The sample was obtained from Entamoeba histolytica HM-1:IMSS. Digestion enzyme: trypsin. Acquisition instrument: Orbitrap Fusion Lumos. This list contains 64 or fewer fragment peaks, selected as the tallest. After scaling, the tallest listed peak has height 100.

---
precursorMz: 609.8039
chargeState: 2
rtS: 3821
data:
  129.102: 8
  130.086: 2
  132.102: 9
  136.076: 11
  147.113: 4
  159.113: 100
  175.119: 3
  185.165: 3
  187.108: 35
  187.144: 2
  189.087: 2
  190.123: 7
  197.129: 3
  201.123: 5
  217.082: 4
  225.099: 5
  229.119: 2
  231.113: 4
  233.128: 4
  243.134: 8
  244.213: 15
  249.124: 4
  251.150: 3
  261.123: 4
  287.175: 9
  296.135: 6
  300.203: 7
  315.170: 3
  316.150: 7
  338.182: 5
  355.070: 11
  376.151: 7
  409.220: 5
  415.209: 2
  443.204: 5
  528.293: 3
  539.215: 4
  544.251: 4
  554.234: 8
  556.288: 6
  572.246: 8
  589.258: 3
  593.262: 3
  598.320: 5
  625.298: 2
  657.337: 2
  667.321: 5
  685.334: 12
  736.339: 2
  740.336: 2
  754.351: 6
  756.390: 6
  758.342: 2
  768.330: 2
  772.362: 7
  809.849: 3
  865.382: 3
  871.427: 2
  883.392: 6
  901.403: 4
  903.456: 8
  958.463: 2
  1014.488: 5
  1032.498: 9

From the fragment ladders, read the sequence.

Precursor m/z = 609.8039, charge = 2+, neutral mass = 1217.593 Da.

Reading from the C-terminal end, the y series starts at water plus a proton (19.018):
y1 132.102: +113.084 = L/I
y? 598.320: +466.218 = a gap of unknown composition
y? 756.390: +158.070 = a gap consistent with A + S, or G + T
y? 903.456: +147.066 = F
y? 1032.498: +129.042 = E
From the last y ion to the whole peptide (MH+): 186.10 = a gap consistent with S + V

Stepping through the b ions from the N-terminus, beginning from a proton (1.007):
b2 187.108: +186.101 = a gap consistent with S + V
b3 316.150: +129.042 = E
b? 758.342: +442.192 = a gap of unknown composition
b? 871.427: +113.085 = L/I
b? 958.463: +87.036 = S
Taking water and the last b ion from MH+ leaves 242.13 = a gap consistent with E + L/I, or K + N

From b 758.342, y 598.320 and the neutral mass: 137.05 = H
From b 958.463, y 132.102 and the neutral mass: 129.04 = E

What the steps support is [186.101 Da]EF[158.070 Da]HLSEL; they leave the rest open. L is written for L/I.

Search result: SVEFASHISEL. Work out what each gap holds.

SV accounts for the 186.101 gap (calc. 186.100).
AS accounts for the 158.070 gap (calc. 158.069).
Its calculated mass is 1217.593 Da, and the precursor gives 1217.593.

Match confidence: 0.99
Matched peaks: {"132.102": "y1", "159.113": "a2", "187.108": "b2", "189.087": "internal SE-CO", "201.123": "internal IS", "217.082": "internal SE", "225.099": "internal SH", "229.119": "internal VE", "243.134": "y2-H2O", "251.150": "internal HI", "296.135": "internal ASH", "316.150": "b3", "338.182": "internal SHI", "409.220": "internal ASHI", "443.204": "internal FASH", "544.251": "b10(2+)", "598.320": "y5", "740.336": "b7-H2O", "756.390": "y7", "758.342": "b7", "871.427": "b8", "903.456": "y8", "958.463": "b9", "1014.488": "y9-H2O", "1032.498": "y9"}